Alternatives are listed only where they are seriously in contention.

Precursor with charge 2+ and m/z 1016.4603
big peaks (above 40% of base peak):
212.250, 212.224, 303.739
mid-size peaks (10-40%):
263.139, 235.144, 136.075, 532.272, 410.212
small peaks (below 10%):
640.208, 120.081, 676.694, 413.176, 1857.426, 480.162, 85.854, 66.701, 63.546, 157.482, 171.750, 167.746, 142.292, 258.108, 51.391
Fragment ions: 532.27 [y4]; 263.14 [b2 +VY]; 410.21 [b3 +F]; 235.14 [a2]; 120.08 [imm(F)]; 136.08 [imm(Y)]
Top hit: VYFAGNAM[Oxidation]SPM[Oxidation]ALDELDR
Match probability: 60%
Close rivals: another sequence or form (40%)

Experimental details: This one is from Fructobacillus tropaeoli. Sample details: strain: CRL 2034; material: cell-free extract; medium: MRSf; time: 24 h growth; extract: size-exclusion chromatography selenium peak fraction, trypsin digest. Digestion: trypsin. The fragmentation method was HCD, and the measurements were made on Q Exactive HF.